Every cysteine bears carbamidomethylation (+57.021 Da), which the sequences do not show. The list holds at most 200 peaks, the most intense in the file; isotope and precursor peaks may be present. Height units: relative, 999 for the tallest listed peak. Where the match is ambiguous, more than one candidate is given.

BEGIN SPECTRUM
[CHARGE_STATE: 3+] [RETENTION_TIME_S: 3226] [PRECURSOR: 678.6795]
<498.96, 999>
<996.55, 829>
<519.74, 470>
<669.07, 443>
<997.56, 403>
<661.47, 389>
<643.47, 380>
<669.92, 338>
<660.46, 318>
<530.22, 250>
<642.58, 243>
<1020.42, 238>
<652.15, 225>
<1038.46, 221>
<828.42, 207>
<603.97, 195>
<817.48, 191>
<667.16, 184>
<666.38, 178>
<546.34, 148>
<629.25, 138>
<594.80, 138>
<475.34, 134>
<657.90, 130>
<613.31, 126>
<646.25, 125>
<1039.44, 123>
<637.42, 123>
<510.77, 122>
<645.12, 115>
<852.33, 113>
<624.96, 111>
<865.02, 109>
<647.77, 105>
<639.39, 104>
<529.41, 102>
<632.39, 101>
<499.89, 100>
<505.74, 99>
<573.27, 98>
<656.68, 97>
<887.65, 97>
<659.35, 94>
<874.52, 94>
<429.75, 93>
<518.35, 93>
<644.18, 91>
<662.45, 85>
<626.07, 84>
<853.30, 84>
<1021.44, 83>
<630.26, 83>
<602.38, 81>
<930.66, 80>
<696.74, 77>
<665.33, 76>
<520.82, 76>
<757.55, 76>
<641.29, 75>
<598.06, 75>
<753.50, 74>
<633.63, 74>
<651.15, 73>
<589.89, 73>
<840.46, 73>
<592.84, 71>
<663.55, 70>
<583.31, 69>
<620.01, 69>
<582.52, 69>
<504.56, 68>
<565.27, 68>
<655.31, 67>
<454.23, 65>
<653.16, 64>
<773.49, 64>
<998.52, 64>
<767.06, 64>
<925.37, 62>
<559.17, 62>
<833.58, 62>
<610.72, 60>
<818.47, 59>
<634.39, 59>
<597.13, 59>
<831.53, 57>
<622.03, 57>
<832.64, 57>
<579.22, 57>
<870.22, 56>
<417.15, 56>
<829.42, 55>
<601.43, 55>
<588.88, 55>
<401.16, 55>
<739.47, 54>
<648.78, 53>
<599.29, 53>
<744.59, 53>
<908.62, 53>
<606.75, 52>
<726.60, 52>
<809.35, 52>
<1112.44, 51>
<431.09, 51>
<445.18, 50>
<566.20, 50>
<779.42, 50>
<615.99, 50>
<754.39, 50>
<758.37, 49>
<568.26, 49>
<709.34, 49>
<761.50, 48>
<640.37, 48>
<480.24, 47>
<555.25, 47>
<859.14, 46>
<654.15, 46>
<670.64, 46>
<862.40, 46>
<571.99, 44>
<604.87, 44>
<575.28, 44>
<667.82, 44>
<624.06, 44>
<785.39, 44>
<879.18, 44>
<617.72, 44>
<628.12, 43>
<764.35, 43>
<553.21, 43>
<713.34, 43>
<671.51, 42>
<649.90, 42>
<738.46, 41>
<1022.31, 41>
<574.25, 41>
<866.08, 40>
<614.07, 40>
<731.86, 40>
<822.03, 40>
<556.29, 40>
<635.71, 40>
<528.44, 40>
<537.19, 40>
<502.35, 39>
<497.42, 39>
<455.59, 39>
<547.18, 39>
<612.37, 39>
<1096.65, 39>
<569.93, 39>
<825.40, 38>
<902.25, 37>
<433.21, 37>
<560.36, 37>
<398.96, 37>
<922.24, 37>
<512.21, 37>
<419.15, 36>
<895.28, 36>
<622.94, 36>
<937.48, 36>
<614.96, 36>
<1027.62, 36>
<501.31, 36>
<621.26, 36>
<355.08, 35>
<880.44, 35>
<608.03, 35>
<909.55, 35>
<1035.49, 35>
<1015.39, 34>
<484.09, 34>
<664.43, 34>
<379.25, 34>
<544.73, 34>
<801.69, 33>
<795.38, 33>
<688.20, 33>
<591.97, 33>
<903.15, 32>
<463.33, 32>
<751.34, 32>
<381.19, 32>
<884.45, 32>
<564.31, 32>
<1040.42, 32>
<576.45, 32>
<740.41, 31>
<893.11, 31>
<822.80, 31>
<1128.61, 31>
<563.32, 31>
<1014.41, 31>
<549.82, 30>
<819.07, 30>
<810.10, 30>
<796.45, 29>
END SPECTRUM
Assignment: EMIQAHCPAPAADIQILR
Est. probability: 99%
PTMs: only the fixed ones
Formula: C87H144N26O26S2
Explained intensity: 27%
Bond coverage: 9 of 17
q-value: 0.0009
Annotated peaks:
498.96: y9^2+
996.55: y9
519.74: b9^2+
997.56: y9 iso1
642.58: y5
1038.46: b9
828.42: y7
603.97: b11^2+
817.48: b15^2+
1039.44: b9 iso1
852.33: b7-H2O
865.02: b16-H2O^2+
639.39: b12^2+
529.41: y4
573.27: b5
887.65: y16^2+
930.66: b17^2+
829.42: y7 iso1
574.25: b5 iso1

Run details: Cleavage enzyme: trypsin. Fragmentation type: CID. Fragment tolerance: 0.5 m/z.